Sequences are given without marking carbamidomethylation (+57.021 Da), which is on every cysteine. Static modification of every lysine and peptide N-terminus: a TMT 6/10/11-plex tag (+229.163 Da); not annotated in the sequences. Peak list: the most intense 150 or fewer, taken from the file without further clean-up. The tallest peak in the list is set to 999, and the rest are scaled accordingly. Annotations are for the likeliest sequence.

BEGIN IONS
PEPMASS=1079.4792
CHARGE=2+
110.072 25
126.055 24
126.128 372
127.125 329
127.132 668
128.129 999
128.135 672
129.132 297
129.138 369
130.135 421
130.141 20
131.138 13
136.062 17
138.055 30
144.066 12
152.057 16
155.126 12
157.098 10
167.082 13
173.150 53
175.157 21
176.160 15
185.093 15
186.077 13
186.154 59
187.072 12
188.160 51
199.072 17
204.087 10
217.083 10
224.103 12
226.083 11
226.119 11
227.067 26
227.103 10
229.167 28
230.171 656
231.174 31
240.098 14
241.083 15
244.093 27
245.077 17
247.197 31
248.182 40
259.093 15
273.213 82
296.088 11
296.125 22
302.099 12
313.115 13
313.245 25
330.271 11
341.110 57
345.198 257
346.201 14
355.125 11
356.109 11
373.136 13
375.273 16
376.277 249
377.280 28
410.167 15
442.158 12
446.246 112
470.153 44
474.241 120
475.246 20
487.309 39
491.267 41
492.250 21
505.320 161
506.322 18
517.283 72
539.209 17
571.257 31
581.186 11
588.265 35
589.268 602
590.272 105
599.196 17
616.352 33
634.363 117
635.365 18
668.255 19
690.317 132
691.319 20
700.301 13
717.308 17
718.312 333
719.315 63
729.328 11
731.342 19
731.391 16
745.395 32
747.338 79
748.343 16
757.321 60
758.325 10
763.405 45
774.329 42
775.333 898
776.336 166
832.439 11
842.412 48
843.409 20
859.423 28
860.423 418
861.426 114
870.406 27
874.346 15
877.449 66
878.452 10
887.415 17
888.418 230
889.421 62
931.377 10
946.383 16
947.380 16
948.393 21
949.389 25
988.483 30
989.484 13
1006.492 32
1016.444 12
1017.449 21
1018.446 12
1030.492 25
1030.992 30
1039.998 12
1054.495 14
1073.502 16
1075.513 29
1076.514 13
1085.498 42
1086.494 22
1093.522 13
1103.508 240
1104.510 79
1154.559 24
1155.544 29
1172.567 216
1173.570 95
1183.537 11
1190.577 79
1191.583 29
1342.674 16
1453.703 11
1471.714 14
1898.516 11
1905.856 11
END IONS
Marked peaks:
126.13: reporter
127.13: reporter
127.13: reporter
128.13: reporter
128.14: reporter
129.13: reporter
129.14: reporter
130.14: reporter
130.14: reporter
131.14: reporter
187.07: internal EG
217.08: internal ED-CO
226.08: internal EN-H2O
227.07: internal ED-H2O
230.17: whole tag
231.17: whole tag 13C
241.08: internal EE-H2O
244.09: internal EN
245.08: internal ED
259.09: internal EE
302.10: internal DEG
345.20: b1
346.20: b1 13C
355.13: internal ENE-H2O
373.14: internal ENE
376.28: y1
377.28: y1 13C
446.25: a2
474.24: b2
475.25: b2 13C
487.31: y2-H2O
505.32: y2
506.32: y2 13C
571.26: b3-H2O
589.27: b3
590.27: b3 13C
616.35: y3-H2O
634.36: y3
635.37: y3 13C
690.32: a4
691.32: a4 13C
700.30: b4-H2O
718.31: b4
719.32: b4 13C
745.40: y4-H2O
747.34: a5
748.34: a5 13C
757.32: b5-H2O
758.33: b5-H2O 13C
763.41: y4
775.33: b5
776.34: b5 13C
860.42: y5-NH3
861.43: y5-NH3 13C
870.41: b6-H2O
877.45: y5
878.45: y5 13C
888.42: b6
889.42: b6 13C
988.48: y6-H2O
989.48: y6-H2O 13C
1006.49: y6
1030.49: p-H3PO4++
1030.99: p-H3PO4++ 13C
1054.50: b8-H3PO4
1075.51: y7-H3PO4
1076.51: y7-H3PO4 13C
1172.57: y8-H3PO4
1173.57: y8-H3PO4 13C
1183.54: b9-H3PO4
1342.67: y10-H3PO4
1471.71: y11-H3PO4
Ranking:
1. DEDEGIPS[Phospho]ENEEEK: very high
Chemical formula: C80[13C]8H139N18[15N]2O40P | Mass error: +1.6 ppm | Intensity explained: 83% | Backbone bonds with an ion: 12 of 13 | From protein: A-kinase anchor protein 13 (Akap13, E9Q394) | Position in protein: 2301-2314 | Order not shown by the fragments: P7-S8

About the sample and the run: The sample was obtained from Mus musculus. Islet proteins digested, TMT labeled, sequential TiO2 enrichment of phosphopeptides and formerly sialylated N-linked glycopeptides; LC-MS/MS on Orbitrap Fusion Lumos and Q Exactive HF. Experimental condition: strain: C57BL/6J; material: pancreatic islets.